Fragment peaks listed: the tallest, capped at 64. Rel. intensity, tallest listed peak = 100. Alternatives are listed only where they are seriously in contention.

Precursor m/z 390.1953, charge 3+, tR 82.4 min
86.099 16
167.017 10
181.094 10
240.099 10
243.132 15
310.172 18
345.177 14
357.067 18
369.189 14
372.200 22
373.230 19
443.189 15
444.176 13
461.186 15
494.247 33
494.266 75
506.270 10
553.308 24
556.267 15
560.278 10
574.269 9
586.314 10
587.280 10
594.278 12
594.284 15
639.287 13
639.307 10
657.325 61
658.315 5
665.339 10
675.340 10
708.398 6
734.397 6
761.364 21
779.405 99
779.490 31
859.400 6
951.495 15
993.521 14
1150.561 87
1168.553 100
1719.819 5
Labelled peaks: 310.172 (y2 +YK); 494.266 (y4 +PS); 708.398 (y6 +IT); 461.186 (b3 +[+57.0215]-EHH); 574.269 (b4 +I); 859.400 (b7 +TPS); 556.267 (b4-H2O); 86.099 (immonium L/I)
Likeliest peptide: [+57.0215]-EHHITPSYK, probability 10% or EH[+57.0215]HITPSYK, probability 10% or EHH[+57.0215]ITPSYK, probability 5%
Positional isomers that this scan does not fully resolve.
Observed mass: 1167.564 Da

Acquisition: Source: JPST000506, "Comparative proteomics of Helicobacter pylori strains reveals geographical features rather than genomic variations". Recorded for this sample: organism: Helicobacter pylori. Digested with trypsin.